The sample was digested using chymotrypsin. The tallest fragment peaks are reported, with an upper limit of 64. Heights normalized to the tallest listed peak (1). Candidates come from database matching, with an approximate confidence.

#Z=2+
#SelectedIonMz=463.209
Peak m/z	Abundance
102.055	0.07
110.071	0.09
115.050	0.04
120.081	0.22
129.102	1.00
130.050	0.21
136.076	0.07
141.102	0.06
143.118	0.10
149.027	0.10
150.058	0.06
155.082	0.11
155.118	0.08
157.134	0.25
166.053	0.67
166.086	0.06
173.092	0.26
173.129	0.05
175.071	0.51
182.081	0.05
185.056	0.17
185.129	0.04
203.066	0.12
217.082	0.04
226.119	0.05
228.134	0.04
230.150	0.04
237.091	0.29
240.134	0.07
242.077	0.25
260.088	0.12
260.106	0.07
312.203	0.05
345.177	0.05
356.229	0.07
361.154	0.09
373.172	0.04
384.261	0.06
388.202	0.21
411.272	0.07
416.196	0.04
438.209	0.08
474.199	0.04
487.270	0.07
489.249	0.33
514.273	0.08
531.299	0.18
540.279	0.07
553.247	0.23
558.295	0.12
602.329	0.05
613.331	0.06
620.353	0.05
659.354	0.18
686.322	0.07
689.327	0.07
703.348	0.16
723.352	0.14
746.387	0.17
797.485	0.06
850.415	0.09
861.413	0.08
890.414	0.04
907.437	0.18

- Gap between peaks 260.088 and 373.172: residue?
  The step is 113.084; leucine or isoleucine (L/I) has residue mass 113.084 and matches it.

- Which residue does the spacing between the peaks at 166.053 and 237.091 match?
  Peak-to-peak difference 71.038; matches alanine (A), residue mass 71.037.

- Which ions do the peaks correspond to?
  166.05 is y1; 237.09 is y2; 553.25 is y5; 723.35 is y7; 203.07 is b2; 260.09 is b3; 373.17 is b4; 689.33 is b7; 102.06 is y1-CH4SO; 173.09 is y2-CH4SO; 361.15 is y4-CH4SO; 489.25 is y5-CH4SO; 602.33 is y6-CH4SO; 659.35 is y7-CH4SO; 746.39 is y8-CH4SO; 185.06 is b2-H2O; 242.08 is b3-H2O; 540.28 is b6-H2O; 175.07 is a2; 345.18 is a4; 260.11 is GMA internal; 356.23 is GIKG internal; 388.20 is KGMA internal

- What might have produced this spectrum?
  1) DSGIKGMAM[+15.9949], confident

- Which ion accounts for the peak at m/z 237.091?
  The peak at m/z 237.091 comes from y2, that is, the last 2 residues (AM), charge 1+.

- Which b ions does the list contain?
  b2, b3, b4 and b7.